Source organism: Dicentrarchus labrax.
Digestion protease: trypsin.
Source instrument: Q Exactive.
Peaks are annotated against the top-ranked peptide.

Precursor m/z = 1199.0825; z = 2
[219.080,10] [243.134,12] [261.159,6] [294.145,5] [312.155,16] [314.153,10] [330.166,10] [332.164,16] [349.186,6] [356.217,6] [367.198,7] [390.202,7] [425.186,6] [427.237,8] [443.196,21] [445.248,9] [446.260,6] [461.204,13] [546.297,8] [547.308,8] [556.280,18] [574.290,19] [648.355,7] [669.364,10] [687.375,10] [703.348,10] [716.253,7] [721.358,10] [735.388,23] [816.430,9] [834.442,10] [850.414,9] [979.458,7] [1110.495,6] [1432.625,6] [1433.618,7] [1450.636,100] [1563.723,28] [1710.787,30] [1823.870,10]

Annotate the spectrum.
446.260  y4
547.308  y5 +T
648.355  y6 +T
735.388  y7 +S
850.414  y8 +D
979.458  y9 +E
1110.495  y10 +M
1450.636  y13 +PNE
1563.723  y14 +L
1710.787  y15 +F
1823.870  y16 +I
243.134  b2 +EL
330.166  b3 +S
461.204  b4 +M
574.290  b5 +L
687.375  b6 +I
834.442  b7 +F
1432.625  y13-H2O
1433.618  y13-NH3
312.155  b3-H2O
443.196  b4-H2O
556.280  b5-H2O
669.364  b6-H2O
816.430  b7-H2O
546.297  a5
219.080  int SM
261.159  int IF
314.153  int LSM-H2O
332.164  int LSM
445.248  int LSML
716.253  int PNEMED

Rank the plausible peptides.
ELSMLIFLPNEMEDSTTGLEK [0.99]